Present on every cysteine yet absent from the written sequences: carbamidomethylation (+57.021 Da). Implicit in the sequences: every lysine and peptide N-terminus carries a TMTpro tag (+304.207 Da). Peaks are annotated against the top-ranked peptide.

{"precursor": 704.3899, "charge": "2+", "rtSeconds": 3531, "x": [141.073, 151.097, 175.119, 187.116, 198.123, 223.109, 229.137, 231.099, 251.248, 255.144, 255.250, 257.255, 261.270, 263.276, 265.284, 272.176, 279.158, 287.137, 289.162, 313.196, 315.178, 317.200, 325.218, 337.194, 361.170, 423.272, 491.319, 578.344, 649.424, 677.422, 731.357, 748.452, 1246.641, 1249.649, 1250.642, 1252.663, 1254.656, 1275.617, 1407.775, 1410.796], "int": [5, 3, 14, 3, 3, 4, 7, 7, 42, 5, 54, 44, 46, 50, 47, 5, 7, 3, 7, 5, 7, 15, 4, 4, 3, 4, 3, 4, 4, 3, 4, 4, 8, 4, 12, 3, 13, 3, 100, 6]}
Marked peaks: 175.119 = y(1) +R | 272.176 = y(2) +P | 731.357 = y(7) | 491.319 = b(2) +SV | 578.344 = b(3) +S | 677.422 = b(4) +V | 748.452 = b(5) +A | 255.144 = y(2)-NH3 | 649.424 = a(4) | 1407.775 = precursor
Best candidate: SVSVATGTEPR
Conf.: very likely
Other candidates: none found
Modified residues: only the fixed ones | Elemental formula: C53[13C]7H103N15[15N]2O21 | Error: -2.7 ppm | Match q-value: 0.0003 | Source protein: Centrosomal protein of 131 kDa isoform X1 (Cep131, A0A9J7JNT5) | Species: Cricetulus griseus | Order taken from the database: S1-V2, T6-E9

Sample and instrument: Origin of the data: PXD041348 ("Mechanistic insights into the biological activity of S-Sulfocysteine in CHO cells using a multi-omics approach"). Organism of origin: Cricetulus griseus. Recorded for this sample: run type: fraction series; strain: CHO-K1 GS; material: cells; extract: tryptic peptides, high pH reversed-phase fraction; fraction: fraction 2. Peptides were generated by digestion with trypsin. The instrument was timsTOF Pro.